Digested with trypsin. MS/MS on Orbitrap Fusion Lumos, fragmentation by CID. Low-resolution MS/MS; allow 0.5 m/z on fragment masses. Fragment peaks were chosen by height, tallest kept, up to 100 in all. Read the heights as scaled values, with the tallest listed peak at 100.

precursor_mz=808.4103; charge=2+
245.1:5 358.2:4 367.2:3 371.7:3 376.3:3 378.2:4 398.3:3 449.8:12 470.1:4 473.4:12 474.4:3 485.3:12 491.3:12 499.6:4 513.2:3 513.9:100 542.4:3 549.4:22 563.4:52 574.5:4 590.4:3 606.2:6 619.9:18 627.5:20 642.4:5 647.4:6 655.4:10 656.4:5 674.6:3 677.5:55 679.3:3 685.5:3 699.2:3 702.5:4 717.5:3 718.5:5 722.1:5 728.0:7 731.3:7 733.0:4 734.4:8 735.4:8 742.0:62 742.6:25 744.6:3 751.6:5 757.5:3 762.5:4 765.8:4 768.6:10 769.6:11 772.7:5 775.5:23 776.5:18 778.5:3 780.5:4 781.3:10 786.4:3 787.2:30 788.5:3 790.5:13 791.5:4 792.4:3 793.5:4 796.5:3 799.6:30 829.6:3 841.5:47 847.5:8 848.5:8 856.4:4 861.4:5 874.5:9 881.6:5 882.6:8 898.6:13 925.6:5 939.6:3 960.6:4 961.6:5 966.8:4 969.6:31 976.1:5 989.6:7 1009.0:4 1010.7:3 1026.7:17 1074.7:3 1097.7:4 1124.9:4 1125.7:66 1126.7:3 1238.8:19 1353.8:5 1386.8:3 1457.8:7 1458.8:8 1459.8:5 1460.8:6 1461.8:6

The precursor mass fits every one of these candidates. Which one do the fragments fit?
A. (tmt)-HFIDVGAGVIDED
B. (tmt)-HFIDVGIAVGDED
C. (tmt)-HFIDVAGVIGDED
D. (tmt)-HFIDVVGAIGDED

A

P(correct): 99%
Fragment assignments: b8++ 513.9; b9 1125.7; b12++ 742.0; b11++ 677.5; b9++ 563.4; b5 841.5; b7 969.6; precursor-H2O++ 799.6; b4 742.6; y8 775.5; b3 627.5; b10 1238.8; b10++ 619.9; b8 1026.7; b6 898.6; b7++ 485.3; b6++ 449.8; y4 491.3; y9 874.5; y10 989.6; y6 647.4; b11 1353.8; y2-H2O 245.1; y3 378.2; a9 1097.7; y9-H2O 856.4; b9 isotope 1126.7; b1 367.2; y8-H2O 757.5; y5 590.4